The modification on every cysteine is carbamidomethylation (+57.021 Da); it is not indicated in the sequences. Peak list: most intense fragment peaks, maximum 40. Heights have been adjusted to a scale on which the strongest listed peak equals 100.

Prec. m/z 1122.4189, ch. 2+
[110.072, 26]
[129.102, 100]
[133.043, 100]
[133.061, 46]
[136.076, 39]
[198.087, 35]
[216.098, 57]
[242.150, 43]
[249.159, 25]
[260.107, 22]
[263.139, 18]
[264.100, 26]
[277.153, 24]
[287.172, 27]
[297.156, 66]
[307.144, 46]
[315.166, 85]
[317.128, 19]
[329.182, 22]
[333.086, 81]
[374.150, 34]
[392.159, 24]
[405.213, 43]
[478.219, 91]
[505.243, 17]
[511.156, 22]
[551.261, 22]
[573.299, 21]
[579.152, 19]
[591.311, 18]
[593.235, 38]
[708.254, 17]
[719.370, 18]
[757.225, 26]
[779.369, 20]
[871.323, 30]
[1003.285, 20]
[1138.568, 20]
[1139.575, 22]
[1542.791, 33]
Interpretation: GVCGDMDMDEIKYDDGNCK + a sodium ion in place of a proton (+21.982 Da) (site open) - 90%
Observed mass: 2242.823 Da
Ions assigned: a2 = 129.102 | Imm-C(cam) = 133.043 | y2 = 307.144 | Imm-Y = 136.076 | y5 = 593.235 | b4 = 374.150 | y7 = 871.323 | b7 = 757.225 | b5 = 511.156 | b9 = 1003.285 | b3 = 317.128 | y6 = 708.254

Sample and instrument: The sample was prepared from Arabidopsis thaliana. Sample conditions: genotype: FER-GFP transgenic; treatment: FER-GFP pull-down. Peptides were produced with trypsin as the protease. The instrument in this experiment was Q Exactive Plus; ions were fragmented by HCD.